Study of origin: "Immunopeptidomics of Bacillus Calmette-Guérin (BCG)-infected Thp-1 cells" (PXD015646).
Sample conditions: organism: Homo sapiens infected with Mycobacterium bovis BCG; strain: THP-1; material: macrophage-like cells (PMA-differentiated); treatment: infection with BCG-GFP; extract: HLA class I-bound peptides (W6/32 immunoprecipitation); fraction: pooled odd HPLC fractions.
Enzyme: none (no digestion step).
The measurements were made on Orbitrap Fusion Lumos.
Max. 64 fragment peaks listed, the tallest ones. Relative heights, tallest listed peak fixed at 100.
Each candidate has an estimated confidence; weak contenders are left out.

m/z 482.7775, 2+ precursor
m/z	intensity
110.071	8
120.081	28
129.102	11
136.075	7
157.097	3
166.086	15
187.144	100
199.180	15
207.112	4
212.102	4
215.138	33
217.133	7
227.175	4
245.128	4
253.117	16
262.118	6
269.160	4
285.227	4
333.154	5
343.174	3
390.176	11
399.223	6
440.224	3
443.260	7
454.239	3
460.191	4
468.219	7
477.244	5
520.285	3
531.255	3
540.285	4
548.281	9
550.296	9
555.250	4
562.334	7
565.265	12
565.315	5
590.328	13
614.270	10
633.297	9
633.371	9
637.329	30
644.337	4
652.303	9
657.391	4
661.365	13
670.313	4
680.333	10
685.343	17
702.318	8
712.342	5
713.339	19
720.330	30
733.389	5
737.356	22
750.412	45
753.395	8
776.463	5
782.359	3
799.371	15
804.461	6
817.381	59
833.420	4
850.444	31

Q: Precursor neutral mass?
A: It comes to 963.540 Da, via (m/z − 1.00728) × 2.

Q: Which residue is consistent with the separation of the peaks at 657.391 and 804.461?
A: The residue matching the gap of 147.070 is phenylalanine (F), residue mass 147.068.

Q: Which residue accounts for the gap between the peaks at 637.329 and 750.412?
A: Here the gap is 113.083, a match for leucine or isoleucine (L/I) with its residue mass of 113.084.

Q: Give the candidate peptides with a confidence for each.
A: TLISKNFAA [85%] or TILSEVRF [15%]

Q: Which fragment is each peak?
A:
550.296 → y5
637.329 → y6
750.412 → y7
215.138 → b2
657.391 → b6
804.461 → b7
733.389 → y7-NH3
187.144 → a2
776.463 → a7
333.154 → int NFA
443.260 → int ISKN
477.244 → int SKNF
120.081 → F immonium

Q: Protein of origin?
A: Essential MCU regulator, mitochondrial (SMDT1, Q9H4I9, Homo sapiens), residues 82 to 90.

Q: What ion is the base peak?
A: m/z 187.144: a2, the first 2 residues (TL), charge 1+, minus CO.